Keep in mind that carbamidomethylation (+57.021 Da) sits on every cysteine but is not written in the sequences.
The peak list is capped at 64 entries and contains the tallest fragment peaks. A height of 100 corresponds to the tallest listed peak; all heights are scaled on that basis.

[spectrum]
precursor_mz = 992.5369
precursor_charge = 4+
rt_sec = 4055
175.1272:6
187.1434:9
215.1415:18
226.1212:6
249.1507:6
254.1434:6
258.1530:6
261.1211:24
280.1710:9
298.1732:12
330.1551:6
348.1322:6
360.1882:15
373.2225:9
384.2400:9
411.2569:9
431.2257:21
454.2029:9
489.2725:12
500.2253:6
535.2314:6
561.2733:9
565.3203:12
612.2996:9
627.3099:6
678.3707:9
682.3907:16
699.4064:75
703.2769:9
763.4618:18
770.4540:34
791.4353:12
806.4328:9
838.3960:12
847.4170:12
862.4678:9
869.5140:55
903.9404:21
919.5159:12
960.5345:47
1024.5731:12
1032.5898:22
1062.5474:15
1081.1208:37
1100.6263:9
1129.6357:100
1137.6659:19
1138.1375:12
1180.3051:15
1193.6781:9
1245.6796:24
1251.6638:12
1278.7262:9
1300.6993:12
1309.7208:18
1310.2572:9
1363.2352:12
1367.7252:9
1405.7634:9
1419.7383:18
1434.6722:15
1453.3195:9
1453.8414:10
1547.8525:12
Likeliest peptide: ITTLGSSHGVHSTVQSEILQPVQNPNLPYVAPISGGLR (prob. 60%)
Interpreted peaks:
489.2725: y5+
699.4064: y7+
770.4540: y8+
869.5140: y9+
1032.5898: y10+
1129.6357: y11+
565.3203: y11++
1453.8414: y14+
1180.3051: y34+++
1251.6638: y36+++
215.1415: b2+
1419.7383: b27++
682.3907: y7-NH3+
298.1732: b3-H2O+
411.2569: b4-H2O+
187.1434: a2+
261.1211: int(PY)
431.2257: int(PYVA)
454.2029: int(QNPN)

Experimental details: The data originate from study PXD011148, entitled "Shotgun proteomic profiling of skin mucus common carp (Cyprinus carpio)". The sample was taken from Cyprinus carpio. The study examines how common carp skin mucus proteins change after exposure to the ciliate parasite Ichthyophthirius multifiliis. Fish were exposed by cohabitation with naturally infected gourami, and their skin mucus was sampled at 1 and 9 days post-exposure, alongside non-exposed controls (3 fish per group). The sample: material: skin mucus; treatment: Ichthyophthirius multifiliis exposure by cohabitation; time: 1 day post-exposure; group: exposed 1 day. The protease used was trypsin. Data were collected on TripleTOF 5600.